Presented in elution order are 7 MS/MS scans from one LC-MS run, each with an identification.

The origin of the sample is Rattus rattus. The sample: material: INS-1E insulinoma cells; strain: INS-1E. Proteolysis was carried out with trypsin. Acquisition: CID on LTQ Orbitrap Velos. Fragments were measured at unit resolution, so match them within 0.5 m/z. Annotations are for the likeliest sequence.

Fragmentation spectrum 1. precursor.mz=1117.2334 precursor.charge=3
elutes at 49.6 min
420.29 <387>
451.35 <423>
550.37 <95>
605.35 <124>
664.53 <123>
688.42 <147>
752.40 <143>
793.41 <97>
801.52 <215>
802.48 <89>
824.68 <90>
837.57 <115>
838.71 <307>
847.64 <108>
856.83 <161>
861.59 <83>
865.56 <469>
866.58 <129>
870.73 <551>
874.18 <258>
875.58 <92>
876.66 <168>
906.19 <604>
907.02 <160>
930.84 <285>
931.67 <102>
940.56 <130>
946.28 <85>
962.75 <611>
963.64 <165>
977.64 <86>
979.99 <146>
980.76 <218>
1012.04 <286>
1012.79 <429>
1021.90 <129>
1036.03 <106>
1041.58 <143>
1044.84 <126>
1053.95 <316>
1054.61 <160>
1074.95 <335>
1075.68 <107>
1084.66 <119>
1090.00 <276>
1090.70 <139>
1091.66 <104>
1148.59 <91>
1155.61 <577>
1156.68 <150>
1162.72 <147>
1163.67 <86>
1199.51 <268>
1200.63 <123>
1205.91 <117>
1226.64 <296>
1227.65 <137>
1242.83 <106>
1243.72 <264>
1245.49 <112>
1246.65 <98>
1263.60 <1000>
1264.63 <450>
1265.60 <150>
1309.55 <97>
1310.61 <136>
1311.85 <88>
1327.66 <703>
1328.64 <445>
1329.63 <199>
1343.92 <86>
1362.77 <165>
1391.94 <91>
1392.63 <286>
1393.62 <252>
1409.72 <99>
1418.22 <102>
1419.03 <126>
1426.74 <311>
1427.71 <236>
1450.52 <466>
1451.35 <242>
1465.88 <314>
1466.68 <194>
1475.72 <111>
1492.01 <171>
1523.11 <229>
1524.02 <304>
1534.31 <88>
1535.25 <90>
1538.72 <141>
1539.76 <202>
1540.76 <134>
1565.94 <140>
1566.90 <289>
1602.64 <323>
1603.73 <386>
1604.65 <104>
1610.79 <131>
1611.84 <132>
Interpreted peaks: y1+ at 451.35 | y2+ at 550.37 | y4+ at 793.41 | y5+ at 940.56 | y6+ at 1041.58 | y7+ at 1155.61 | y8+ at 1226.64 | y9+ at 1327.66 | y10+ at 1426.74 | y11+ at 1539.76 | y12+ at 1610.79 | y24++ at 1465.88 | b1+ at 420.29 | b3+ at 605.35 | b4+ at 752.40 | b8+ at 1148.59 | b9+ at 1263.60 | b10+ at 1392.63 | b12+ at 1602.64 | b13++ at 870.73 | b14++ at 906.19 | b15++ at 962.75 | b16++ at 1012.04 | b22++ at 1343.92 | b24++ at 1450.52 | y10-NH3+ at 1409.72 | y3+ or y9++ at 664.53 | b5+ or y13-H2O++ at 865.56 | y7+ 13C at 1156.68 | y8+ 13C at 1227.65 | b9+ 13C at 1264.63 | y9+ 13C at 1328.64 | b10+ 13C at 1393.62 | y10+ 13C at 1427.71 | y11+ 13C at 1540.76 | b12+ 13C at 1603.73 | y12+ 13C at 1611.84
Best hit: (itraq8)-DGQM(ox)LPGEDEPLHALVTANTM(ox)ENVK(itraq8)
Conf.: 99%
Theoretical neutral mass: 3348.6791 Da

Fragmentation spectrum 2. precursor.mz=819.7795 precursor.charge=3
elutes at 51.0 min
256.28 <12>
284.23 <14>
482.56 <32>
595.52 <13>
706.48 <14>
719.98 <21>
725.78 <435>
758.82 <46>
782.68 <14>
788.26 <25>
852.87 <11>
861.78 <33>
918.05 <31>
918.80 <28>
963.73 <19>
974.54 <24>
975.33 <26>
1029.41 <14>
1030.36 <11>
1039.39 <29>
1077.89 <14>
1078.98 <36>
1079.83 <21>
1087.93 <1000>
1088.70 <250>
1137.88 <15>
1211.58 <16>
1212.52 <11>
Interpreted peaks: y5+ at 963.73 | y5++ at 482.56 | y11++ at 861.78 | y12++ at 918.05 | y13++ at 974.54 | y14++ at 1039.39 | y15++ at 1087.93 | y15+++ at 725.78 | y16+++ at 758.82 | b3+ at 284.23
Best hit: (ac)-AAVPELLEQQEEDRSK(itraq8)LR
Conf.: 90%
Theoretical neutral mass: 2456.3178 Da

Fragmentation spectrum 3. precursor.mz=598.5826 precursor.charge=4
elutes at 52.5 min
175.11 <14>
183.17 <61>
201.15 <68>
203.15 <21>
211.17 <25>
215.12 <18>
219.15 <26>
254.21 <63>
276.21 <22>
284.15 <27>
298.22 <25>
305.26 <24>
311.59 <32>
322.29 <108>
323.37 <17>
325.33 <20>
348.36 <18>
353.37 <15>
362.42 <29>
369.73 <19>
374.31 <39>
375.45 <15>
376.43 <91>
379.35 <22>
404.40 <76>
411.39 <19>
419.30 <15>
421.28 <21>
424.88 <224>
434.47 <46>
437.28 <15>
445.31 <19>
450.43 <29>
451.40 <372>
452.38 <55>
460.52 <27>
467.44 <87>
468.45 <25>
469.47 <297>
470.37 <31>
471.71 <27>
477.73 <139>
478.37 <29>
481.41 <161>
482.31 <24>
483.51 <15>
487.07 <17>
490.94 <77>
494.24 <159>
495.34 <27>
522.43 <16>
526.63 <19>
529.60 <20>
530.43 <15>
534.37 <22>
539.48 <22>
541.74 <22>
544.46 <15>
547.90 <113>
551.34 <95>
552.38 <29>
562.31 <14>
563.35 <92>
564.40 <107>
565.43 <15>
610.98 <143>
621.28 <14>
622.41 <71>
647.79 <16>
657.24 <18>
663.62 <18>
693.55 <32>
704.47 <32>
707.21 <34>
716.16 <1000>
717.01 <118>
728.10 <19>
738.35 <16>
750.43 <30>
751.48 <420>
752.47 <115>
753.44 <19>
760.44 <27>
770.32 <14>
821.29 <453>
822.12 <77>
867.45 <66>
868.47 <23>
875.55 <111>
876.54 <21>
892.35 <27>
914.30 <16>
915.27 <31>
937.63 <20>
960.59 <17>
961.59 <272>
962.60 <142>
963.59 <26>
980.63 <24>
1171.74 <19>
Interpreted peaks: y1+ at 451.40 | y2+ at 564.40 | y3+ at 693.55 | y5+ at 937.63 | y5++ at 469.47 | y8++ at 610.98 | y10++ at 716.16 | y12++ at 821.29 | b1+ at 404.40 | b2+ at 551.34 | b3+ at 622.41 | b4+ at 751.48 | b5++ at 424.88 | b6+ at 961.59 | b6++ at 481.41 | b8+ at 1171.74 | a1+ or b4++ at 376.43 | y1+ 13C at 452.38 | b2+ 13C at 552.38 | y2+ 13C at 565.43 | b4+ 13C at 752.47 | b6+ 13C at 962.60
Best hit: (itraq8)-VM(ox)AEPIPLPADPM(ox)ELK(itraq8)
Conf.: 99%
Theoretical neutral mass: 2390.3051 Da

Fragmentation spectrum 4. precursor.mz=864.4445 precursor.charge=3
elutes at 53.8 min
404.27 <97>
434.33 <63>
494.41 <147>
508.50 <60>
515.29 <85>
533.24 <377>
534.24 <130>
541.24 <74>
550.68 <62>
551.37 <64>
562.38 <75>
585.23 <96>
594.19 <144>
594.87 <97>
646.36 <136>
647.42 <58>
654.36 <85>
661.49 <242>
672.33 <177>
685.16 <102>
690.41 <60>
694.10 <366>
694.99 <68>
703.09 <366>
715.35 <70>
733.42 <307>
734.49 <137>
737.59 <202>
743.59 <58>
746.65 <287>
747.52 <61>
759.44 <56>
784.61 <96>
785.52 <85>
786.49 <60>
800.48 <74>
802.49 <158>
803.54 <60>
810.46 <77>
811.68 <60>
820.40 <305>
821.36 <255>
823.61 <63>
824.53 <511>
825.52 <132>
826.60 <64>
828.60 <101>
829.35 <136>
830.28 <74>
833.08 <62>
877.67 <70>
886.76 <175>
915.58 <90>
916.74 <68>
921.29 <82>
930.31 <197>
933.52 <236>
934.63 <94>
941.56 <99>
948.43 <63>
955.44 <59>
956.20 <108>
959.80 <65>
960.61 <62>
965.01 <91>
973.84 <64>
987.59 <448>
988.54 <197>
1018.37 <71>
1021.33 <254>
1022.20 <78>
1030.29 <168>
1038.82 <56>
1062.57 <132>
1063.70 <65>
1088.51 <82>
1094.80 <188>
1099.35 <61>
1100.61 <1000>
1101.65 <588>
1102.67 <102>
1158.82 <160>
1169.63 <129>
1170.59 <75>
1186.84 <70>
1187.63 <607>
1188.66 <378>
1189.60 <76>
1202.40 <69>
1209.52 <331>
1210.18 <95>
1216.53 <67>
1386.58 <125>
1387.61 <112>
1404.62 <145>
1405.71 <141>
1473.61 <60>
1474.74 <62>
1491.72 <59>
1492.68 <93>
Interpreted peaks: y3+ at 404.27 | y4+ at 533.24 | y5+ at 646.36 | y6+ at 733.42 | y7+ at 820.40 | y8+ at 933.52 | y9+ at 1062.57 | y12++ at 654.36 | y13+ at 1404.62 | y13++ at 703.09 | y14+ at 1491.72 | y14++ at 746.65 | b1+ at 434.33 | b3+ at 562.38 | b4+ at 661.49 | b5+ at 824.53 | b6+ at 987.59 | b7+ at 1100.61 | b8+ at 1187.63 | b14++ at 886.76 | b15++ at 930.31 | b17++ at 1030.29 | b18++ at 1094.80 | b19++ at 1158.82 | b20++ at 1209.52 | y4-H2O+ at 515.29 | y8-H2O+ at 915.58 | y13-H2O++ at 694.10 | y14-NH3+ at 1474.74 | b8-H2O+ at 1169.63 | y4+ 13C at 534.24 | y5+ 13C at 647.42 | y6+ 13C at 734.49 | b5+ 13C at 825.52 | y8-H2O+ 13C at 916.74 | y8+ 13C at 934.63 | b6+ 13C at 988.54 | y9+ 13C at 1063.70 | b7+ 13C at 1101.65 | b8-H2O+ 13C at 1170.59 | b8+ 13C at 1188.66 | y13+ 13C at 1405.71
Best hit: (itraq8)-EGAVYYISPSGTELSSLEQTR
Conf.: 99%
Theoretical neutral mass: 2590.3069 Da

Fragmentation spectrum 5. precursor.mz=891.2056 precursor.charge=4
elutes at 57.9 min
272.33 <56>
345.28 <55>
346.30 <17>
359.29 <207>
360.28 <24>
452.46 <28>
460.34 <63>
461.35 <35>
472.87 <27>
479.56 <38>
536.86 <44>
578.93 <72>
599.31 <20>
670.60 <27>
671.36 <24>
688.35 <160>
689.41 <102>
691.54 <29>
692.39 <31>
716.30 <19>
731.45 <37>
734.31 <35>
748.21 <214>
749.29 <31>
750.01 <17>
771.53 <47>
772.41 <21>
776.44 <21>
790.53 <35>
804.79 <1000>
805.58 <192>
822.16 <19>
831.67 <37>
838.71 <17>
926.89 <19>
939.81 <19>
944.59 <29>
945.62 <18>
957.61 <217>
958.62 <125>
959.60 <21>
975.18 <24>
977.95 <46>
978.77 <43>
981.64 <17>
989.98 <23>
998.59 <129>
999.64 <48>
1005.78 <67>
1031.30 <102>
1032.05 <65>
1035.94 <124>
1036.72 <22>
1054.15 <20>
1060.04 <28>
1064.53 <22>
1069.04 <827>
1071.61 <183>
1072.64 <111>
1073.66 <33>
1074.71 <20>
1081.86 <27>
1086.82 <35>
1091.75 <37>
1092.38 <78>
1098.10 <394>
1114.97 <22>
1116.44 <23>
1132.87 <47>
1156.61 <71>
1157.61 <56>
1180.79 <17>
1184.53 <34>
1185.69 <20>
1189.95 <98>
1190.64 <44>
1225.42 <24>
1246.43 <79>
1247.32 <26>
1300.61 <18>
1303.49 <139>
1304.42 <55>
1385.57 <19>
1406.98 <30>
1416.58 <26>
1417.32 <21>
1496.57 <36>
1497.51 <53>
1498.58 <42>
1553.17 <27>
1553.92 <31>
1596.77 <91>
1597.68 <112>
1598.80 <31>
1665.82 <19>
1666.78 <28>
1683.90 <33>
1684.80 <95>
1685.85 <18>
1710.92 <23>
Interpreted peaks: y2+ at 272.33 | y3+ at 359.29 | y6+ at 731.45 | y8+ at 957.61 | y9+ at 1071.61 | y10+ at 1184.53 | b1+ at 452.46 | b5+ at 944.59 | b5++ at 472.87 | b7+ at 1156.61 | b7++ at 578.93 | b10++ at 748.21 | b11++ at 804.79 | b15++ at 1031.30 | b16++ at 1081.86 | b18++ at 1189.95 | b19++ at 1246.43 | b20++ at 1303.49 | b22++ at 1416.58 | b23++ at 1496.57 | y3+ 13C at 360.28 | b5+ 13C at 945.62 | y8+ 13C at 958.62 | y9+ 13C at 1072.64 | b7+ 13C at 1157.61 | y10+ 13C at 1185.69
Best hit: (itraq8)-M(ox)QHLNPDPQLIPDQITTDINPEC(cam)LVSPR
Conf.: 99%
Theoretical neutral mass: 3560.7910 Da

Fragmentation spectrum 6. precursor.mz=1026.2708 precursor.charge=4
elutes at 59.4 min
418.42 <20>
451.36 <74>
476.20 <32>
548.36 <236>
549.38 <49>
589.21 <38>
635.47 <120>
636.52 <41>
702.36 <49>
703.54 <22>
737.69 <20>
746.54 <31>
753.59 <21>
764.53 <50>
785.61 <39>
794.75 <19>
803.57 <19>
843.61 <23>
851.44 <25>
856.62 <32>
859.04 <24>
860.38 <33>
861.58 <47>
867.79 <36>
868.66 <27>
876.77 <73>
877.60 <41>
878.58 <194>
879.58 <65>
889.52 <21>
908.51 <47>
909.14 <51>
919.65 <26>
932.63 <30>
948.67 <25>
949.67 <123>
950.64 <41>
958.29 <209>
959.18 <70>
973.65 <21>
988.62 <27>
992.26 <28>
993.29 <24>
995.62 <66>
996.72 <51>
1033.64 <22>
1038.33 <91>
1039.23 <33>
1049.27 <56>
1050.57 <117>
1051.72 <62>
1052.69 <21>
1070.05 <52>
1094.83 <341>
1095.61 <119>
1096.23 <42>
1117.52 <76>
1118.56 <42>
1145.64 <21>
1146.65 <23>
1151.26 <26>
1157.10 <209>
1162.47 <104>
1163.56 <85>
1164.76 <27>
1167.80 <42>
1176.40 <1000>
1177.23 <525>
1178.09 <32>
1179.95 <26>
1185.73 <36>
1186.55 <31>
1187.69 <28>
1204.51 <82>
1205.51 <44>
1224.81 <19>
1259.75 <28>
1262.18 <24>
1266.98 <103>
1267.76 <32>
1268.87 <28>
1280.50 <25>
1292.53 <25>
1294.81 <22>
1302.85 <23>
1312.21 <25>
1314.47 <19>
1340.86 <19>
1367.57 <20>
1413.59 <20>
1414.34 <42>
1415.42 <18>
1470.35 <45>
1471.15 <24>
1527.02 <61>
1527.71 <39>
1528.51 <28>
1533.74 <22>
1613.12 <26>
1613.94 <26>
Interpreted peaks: y1+ at 451.36 | y2+ at 548.36 | y3+ at 635.47 | y4+ at 764.53 | y5+ at 878.58 | y7+ at 1050.57 | b1+ at 418.42 | b4+ at 753.59 | b6+ at 995.62 | b15++ at 1038.33 | b17++ at 1176.40 | b23++ at 1470.35 | y8-H2O+ at 1145.64 | y6+ or y15-NH3++ at 949.67 | y15++ or b14++ at 958.29 | y17++ or b16++ at 1094.83 | y2+ 13C at 549.38 | y3+ 13C at 636.52 | y5+ 13C at 879.58 | b6+ 13C at 996.72 | y7+ 13C at 1051.72
Best hit: (itraq8)-IFTSLEPEHDLNDVC(cam)LYPSSGM(ox)ILTANESPK(itraq8)
Conf.: 99%
Theoretical neutral mass: 4101.0536 Da

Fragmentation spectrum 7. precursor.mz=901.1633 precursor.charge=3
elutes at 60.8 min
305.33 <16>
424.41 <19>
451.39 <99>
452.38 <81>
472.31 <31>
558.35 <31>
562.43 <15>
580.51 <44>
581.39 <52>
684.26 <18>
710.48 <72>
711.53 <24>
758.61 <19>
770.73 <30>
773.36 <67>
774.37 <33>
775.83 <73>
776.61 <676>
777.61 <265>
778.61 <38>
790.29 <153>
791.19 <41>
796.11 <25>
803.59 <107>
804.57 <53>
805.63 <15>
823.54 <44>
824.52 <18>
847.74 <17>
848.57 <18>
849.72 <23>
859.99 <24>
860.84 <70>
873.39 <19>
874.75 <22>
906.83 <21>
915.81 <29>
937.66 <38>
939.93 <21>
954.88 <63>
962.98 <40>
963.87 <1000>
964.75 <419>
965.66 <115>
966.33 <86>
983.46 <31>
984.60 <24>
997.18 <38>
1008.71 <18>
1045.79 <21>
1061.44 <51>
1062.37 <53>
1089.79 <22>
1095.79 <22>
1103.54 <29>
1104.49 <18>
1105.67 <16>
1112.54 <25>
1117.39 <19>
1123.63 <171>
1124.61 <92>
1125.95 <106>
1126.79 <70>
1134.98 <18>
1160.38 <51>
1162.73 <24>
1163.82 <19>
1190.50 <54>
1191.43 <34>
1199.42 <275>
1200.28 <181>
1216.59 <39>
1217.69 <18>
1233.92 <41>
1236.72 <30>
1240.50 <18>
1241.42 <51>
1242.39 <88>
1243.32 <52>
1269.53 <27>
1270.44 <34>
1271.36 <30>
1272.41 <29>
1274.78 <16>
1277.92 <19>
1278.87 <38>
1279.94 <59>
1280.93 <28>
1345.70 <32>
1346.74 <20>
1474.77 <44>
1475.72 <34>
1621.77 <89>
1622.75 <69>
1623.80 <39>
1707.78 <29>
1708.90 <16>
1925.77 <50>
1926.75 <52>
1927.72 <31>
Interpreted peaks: y1+ at 451.39 | y2+ at 580.51 | y4+ at 776.61 | y8+ at 1162.73 | y17++ at 1125.95 | b2+ at 581.39 | b3+ at 710.48 | b4+ at 823.54 | b5+ at 937.66 | b7+ at 1123.63 | b8+ at 1236.72 | b10++ at 770.73 | b12++ at 849.72 | b14++ at 963.87 | y11++ or b11-H2O++ at 790.29 | b3+ 13C at 711.53 | y4+ 13C at 777.61 | b4+ 13C at 824.52 | b7+ 13C at 1124.61 | y8+ 13C at 1163.82
Best hit: (itraq8)-FEELNADLFRGTLDPVEK(itraq8)
Conf.: 90%
Theoretical neutral mass: 2700.4584 Da